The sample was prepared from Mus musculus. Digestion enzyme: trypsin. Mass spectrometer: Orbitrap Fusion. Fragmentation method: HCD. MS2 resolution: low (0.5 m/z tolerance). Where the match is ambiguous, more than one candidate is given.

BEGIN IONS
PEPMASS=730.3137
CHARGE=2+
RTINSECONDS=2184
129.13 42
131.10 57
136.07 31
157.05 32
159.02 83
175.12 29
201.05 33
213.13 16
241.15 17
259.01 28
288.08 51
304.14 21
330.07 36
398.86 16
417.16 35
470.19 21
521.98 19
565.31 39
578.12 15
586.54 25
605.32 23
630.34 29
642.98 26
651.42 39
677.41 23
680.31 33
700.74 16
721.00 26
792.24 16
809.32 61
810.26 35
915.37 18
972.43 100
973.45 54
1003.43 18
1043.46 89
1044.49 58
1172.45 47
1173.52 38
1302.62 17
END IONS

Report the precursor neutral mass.
The m/z less the proton mass (1.00728), all multiplied by 2, is 1458.613 Da.

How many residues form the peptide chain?
12 residues.

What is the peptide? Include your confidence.
#1 SAEEAYEDMMRK (0.99)

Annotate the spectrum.
y7	972.43
y8	1043.46
b2	159.02
y6	809.32
y8 isotope	1044.49
a2	131.10
y7 isotope	973.45
b3	288.08
y9	1172.45
y1-H2O	129.13
y10++	651.42
y4	565.31
y9 isotope	1173.52
b4	417.16
y6 isotope	810.26
y5	680.31
imm(Y)	136.07
b5-H2O	470.19
y6-NH3	792.24

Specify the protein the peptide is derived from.
Protein bassoon (Bsn, O88737), residues 1193 to 1204.

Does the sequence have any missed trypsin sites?
Uncut after R11; total 1.

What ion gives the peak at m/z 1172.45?
The signal at m/z 1172.45 is annotated y9: the last 9 residues (EAYEDMMRK), charge 1+.

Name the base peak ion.
m/z 972.43 is assigned as y7, that is, the last 7 residues (YEDMMRK), charge 1+.